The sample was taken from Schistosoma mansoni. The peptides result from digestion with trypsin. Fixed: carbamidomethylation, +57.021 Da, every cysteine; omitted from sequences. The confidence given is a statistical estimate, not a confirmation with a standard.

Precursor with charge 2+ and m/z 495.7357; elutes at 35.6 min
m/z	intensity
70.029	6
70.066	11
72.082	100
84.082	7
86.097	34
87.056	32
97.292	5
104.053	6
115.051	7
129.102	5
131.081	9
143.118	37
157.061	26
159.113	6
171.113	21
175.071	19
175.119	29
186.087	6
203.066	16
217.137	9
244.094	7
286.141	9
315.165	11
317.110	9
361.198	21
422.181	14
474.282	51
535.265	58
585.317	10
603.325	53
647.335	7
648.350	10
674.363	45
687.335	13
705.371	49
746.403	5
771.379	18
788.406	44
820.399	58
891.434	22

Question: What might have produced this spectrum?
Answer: SDNAEIWR
Certainty: high, 99%

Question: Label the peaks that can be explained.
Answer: 603.325 [y4], 474.282 [y3], 674.363 [y5], 788.406 [y6], 86.097 [imm L/I], 87.056 [imm N], 175.119 [y1], 361.198 [y2], 175.071 [a2], 771.379 [y6-NH3], 203.066 [b2], 585.317 [y4-H2O], 317.110 [b3]
Probable co-eluting peptide: VADGILSCR/2 at m/z 495.76, with 171.113 [b2], 286.141 [b3], 422.181 [y3], 535.265 [y4], 648.350 [y5], 705.371 [y6], 820.399 [y7], 891.434 [y8]